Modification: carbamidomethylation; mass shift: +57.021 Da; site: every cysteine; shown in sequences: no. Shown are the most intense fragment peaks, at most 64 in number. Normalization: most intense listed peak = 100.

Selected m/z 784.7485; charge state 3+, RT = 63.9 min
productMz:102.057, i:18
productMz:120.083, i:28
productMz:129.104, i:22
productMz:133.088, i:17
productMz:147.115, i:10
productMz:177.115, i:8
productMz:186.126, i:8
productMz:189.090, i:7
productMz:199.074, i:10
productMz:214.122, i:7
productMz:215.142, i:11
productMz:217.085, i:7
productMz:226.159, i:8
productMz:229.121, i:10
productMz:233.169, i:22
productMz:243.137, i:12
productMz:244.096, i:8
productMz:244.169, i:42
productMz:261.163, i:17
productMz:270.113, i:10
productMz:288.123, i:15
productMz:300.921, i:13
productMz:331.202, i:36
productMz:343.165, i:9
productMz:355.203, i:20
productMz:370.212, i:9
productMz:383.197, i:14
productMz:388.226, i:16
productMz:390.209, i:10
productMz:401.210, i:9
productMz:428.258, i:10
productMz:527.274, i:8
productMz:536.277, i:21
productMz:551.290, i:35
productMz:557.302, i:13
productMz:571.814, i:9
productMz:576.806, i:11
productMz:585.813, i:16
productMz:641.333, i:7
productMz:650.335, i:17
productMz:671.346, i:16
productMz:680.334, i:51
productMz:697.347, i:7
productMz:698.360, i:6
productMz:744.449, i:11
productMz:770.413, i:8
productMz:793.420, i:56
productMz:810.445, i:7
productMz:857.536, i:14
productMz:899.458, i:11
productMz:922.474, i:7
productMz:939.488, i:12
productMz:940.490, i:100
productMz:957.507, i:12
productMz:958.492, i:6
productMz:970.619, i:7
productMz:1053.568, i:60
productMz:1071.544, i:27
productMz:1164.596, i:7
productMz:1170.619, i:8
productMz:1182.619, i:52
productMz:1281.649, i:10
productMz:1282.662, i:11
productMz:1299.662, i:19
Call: ESAIKEGLENVEIFIEYGSPK (almost certain, 99%)
Modified residues: none; Chemical formula: C106H166N24O36; Calculated monoisotopic mass: 2351.1897 Da; Precursor error: +14.4 ppm; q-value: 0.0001
Peak annotations:
productMz:102.057, i:18, annotation:a1
productMz:120.083, i:28, annotation:imm. F
productMz:129.104, i:22, annotation:y1-H2O
productMz:133.088, i:17, annotation:none
productMz:147.115, i:10, annotation:y1
productMz:177.115, i:8, annotation:none
productMz:186.126, i:8, annotation:int. NV-CO
productMz:189.090, i:7, annotation:a2
productMz:199.074, i:10, annotation:b2-H2O
productMz:214.122, i:7, annotation:int. NV
productMz:215.142, i:11, annotation:int. LE-CO
productMz:217.085, i:7, annotation:b2
productMz:226.159, i:8, annotation:y2-H2O
productMz:229.121, i:10, annotation:int. VE
productMz:233.169, i:22, annotation:int. IF-CO
productMz:243.137, i:12, annotation:int. LE
productMz:244.096, i:8, annotation:int. EN
productMz:244.169, i:42, annotation:y2
productMz:261.163, i:17, annotation:int. IF
productMz:270.113, i:10, annotation:b3-H2O
productMz:288.123, i:15, annotation:b3
productMz:300.921, i:13, annotation:none
productMz:331.202, i:36, annotation:y3
productMz:343.165, i:9, annotation:int. ENV
productMz:355.203, i:20, annotation:none
productMz:370.212, i:9, annotation:y4-H2O
productMz:383.197, i:14, annotation:b4-H2O
productMz:388.226, i:16, annotation:y4
productMz:390.209, i:10, annotation:int. EIF
productMz:401.210, i:9, annotation:b4
productMz:428.258, i:10, annotation:int. IKEG
productMz:527.274, i:8, annotation:b10-H2O++
productMz:536.277, i:21, annotation:b10++
productMz:551.290, i:35, annotation:y5
productMz:557.302, i:13, annotation:none
productMz:571.814, i:9, annotation:none
productMz:576.806, i:11, annotation:b11-H2O++
productMz:585.813, i:16, annotation:b11++
productMz:641.333, i:7, annotation:none
productMz:650.335, i:17, annotation:b12++
productMz:671.346, i:16, annotation:none
productMz:680.334, i:51, annotation:y6
productMz:697.347, i:7, annotation:none
productMz:698.360, i:6, annotation:none
productMz:744.449, i:11, annotation:none
productMz:770.413, i:8, annotation:none
productMz:793.420, i:56, annotation:y7
productMz:810.445, i:7, annotation:b8-H2O
productMz:857.536, i:14, annotation:none
productMz:899.458, i:11, annotation:none
productMz:922.474, i:7, annotation:y8-H2O
productMz:939.488, i:12, annotation:b9-H2O
productMz:940.490, i:100, annotation:y8
productMz:957.507, i:12, annotation:b9
productMz:958.492, i:6, annotation:none
productMz:970.619, i:7, annotation:none
productMz:1053.568, i:60, annotation:y9
productMz:1071.544, i:27, annotation:b10
productMz:1164.596, i:7, annotation:none
productMz:1170.619, i:8, annotation:b11
productMz:1182.619, i:52, annotation:y10
productMz:1281.649, i:10, annotation:b12-H2O
productMz:1282.662, i:11, annotation:b12-H2O 13C
productMz:1299.662, i:19, annotation:b12

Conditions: Experimental condition: material: bacterial cells; medium: meat simulation medium; time: exponential growth phase. Proteins were subjected to digestion with trypsin. Instrument: Q Exactive HF-X; fragmentation: HCD.